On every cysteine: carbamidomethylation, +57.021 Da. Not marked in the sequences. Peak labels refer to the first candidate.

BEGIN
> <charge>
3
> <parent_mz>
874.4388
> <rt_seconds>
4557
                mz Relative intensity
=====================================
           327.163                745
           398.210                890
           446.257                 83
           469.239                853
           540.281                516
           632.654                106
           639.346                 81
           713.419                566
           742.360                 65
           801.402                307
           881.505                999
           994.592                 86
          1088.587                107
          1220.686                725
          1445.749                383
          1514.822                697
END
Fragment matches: 446.257: y4, 713.419: y7 +PGL, 881.505: y9 +PA, 994.592: y10 +L, 1220.686: y12 +PE, 327.163: b4, 469.239: b6 +AA, 540.281: b7 +A, 639.346: b8 +V, 1514.822: y15-H3PO4
Rank 1: [Acetyl]-AAAAAAAVGGQQPS[Phospho]QPELPAPGLALDK (confidence 90%)
Theoretical neutral mass: 2620.2898 Da
Precursor mass error: +1.8 ppm
Intensity explained: 74%
From protein: E3 ubiquitin-protein ligase UBR3 (UBR3, Q6ZT12)
Order not fixed by the main ion series: A1-A4, G9-Q15, P16-E17, P19-A20, P21-L23, A24-K27

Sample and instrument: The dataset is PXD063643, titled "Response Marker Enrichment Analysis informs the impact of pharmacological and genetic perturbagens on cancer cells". Sampled organism(s): Homo sapiens. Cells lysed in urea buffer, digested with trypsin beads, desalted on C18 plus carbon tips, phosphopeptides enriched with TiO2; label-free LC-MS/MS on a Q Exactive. Sample conditions: strain: HL-60; material: acute myeloid leukaemia cell line cells; health: acute myeloid leukaemia; treatment: cytarabine; dose: 2 µM; time: 2 h; extract: phosphopeptide enrichment (TiO2). Protein cleavage by trypsin. The spectra were recorded on Q Exactive.